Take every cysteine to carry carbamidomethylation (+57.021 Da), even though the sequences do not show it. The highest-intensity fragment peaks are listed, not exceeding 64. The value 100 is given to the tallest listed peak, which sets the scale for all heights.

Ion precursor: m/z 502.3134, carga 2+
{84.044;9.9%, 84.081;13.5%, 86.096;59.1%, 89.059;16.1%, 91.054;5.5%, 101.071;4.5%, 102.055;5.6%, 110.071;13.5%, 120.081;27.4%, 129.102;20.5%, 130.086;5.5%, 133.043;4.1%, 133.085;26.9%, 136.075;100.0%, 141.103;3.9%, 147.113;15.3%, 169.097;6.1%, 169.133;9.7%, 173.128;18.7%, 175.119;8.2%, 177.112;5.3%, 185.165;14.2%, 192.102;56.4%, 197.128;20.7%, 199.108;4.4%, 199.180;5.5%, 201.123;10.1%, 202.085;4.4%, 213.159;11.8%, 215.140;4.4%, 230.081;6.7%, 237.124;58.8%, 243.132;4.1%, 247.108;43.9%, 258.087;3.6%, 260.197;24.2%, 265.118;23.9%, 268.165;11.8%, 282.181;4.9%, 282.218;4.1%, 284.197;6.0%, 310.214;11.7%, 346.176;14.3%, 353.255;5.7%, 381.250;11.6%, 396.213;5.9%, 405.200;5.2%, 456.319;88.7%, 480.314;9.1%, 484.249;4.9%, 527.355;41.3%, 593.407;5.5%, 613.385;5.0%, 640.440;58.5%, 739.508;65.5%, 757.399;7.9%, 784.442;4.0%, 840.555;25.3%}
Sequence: YTVLAPVIK
Match confidence: 99%
Mods: none | Elemental formula: C49H82N10O12 | Calculated mass: 1002.6114 Da | Bonds covered: 7 of 8 | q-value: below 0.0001 | Organism: Toxoplasma gondii | Neutral mass: 1002.612 Da | Residues whose order the peaks leave open: P6-V7
Interpreted peaks:
mz,ion
136.08,immonium Y
456.32,y4+
739.51,y7+
86.10,immonium L/I
237.12,a2+
640.44,y6+
247.11,b2-H2O+
527.36,y5+
840.56,y8+
260.20,y2+
265.12,b2+
197.13,internal-PV
129.10,y1-H2O+
173.13,internal-TV-CO
147.11,y1+
346.18,b3-H2O+
185.17,internal-VL-CO
84.08,immonium K-NH3
213.16,internal-VL
268.17,internal-APV
310.21,internal-PVI
381.25,internal-VLAP
201.12,internal-TV
169.13,internal-PV-CO
169.10,internal-AP
284.20,internal-VLA
130.09,y1-NH3+
282.18,internal-LAP
141.10,internal-AP-CO

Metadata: The sample was prepared from Toxoplasma gondii ME49. Conditions of this sample: strain: ME49; extract: in-gel tryptic digest. Protease used: trypsin. Acquisition instrument: Orbitrap Eclipse.